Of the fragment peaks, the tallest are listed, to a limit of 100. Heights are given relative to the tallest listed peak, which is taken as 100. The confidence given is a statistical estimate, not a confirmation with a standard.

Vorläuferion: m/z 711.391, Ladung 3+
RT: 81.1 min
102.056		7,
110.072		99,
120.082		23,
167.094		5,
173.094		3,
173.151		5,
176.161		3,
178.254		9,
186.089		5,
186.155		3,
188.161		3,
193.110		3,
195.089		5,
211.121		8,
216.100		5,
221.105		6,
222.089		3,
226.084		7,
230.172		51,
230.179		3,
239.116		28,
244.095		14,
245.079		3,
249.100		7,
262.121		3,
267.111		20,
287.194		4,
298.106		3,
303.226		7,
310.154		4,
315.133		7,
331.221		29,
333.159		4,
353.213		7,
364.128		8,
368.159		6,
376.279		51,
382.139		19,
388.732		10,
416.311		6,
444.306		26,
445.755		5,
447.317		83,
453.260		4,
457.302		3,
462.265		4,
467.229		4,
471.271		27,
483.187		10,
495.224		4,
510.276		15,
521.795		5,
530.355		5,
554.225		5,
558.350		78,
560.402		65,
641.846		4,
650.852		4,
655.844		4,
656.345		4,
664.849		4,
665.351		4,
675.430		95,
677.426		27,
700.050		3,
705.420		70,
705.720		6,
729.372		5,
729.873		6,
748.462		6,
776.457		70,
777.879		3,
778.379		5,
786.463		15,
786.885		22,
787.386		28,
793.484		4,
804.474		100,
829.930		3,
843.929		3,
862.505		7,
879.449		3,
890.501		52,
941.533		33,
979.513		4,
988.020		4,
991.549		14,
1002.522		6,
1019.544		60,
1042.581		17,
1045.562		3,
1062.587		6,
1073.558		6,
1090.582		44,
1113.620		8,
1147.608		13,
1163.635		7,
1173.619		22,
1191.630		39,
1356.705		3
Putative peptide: (+229.16)-TINFANEATHEDIAK(+229.16)
Confidence in the match: almost certain
Mods: a TMT 6/10/11-plex tag on the N-terminus and a TMT 6/10/11-plex tag on K15
Matched intensity: 91%
Protein: Ribonucleoside-diphosphate reductase (Dhaf_0267, B8G0R6)
Observed mass: 2131.151 Da
Stretches of unproven order: none
Peak annotations: 102.056 (E immonium), 110.072 (H immonium), 120.082 (F immonium), 173.094 (int AT), 186.089 (int AN), 211.121 (int TH-28), 216.100 (int NE-28), 221.105 (int TH-18), 226.084 (int NE-18), 230.172 (tag ion), 239.116 (int TH), 244.095 (int NE), 245.079 (int ED), 249.100 (int HE-18), 262.121 (int NF), 267.111 (int HE), 303.226 (a1), 310.154 (int ATH), 315.133 (int ANE), 331.221 (b1), 333.159 (int NFA), 364.128 (int HED-18), 368.159 (int THE), 376.279 (y1), 382.139 (int HED), 416.311 (a2), 444.306 (b2), 447.317 (y2), 462.265 (y6-18^2+), 471.271 (y6^2+), 483.187 (int THED), 495.224 (int HEDI), 521.795 (y7^2+), 530.355 (a3), 558.350 (b3), 560.402 (y3), 655.844 (b10-18^2+), 656.345 (b10-18^2+ M+1), 664.849 (b10^2+), 665.351 (b10^2+ M+1), 675.430 (y4), 677.426 (a4), 705.420 (b4), 705.720 (precursor-17^3+), 729.372 (b11^2+), 729.873 (b11^2+ M+1), 748.462 (a5), 776.457 (b5), 777.879 (b12-18^2+), 778.379 (b12-17^2+), 786.463 (y5-18), 786.885 (b12^2+), 787.386 (b12^2+ M+1), 804.474 (y5), 862.505 (a6), 890.501 (b6), 941.533 (y6), 991.549 (a7), 1002.522 (b7-17), 1019.544 (b7), 1042.581 (y7), 1062.587 (a8), 1073.558 (b8-17), 1090.582 (b8), 1113.620 (y8), 1163.635 (a9), 1173.619 (b9-18), 1191.630 (b9), 1356.705 (y10)

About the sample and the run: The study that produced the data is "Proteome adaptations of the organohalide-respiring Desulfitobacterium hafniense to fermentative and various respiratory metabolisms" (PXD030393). Organism of origin: Desulfitobacterium hafniense DCB-2. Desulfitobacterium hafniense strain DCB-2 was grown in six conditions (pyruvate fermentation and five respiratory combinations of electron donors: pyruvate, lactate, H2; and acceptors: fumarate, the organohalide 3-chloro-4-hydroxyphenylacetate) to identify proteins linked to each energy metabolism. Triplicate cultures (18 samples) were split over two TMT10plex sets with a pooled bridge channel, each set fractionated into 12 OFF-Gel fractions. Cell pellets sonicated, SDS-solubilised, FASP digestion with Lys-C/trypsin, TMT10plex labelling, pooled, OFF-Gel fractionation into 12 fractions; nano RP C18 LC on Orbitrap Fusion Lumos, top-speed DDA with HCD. The sample: strain: DCB-2; material: cells; extract: OFF-Gel peptide fraction; fraction: 03. Enzyme used for proteolysis: trypsin. Fragmentation: HCD; instrument: Orbitrap Fusion Lumos.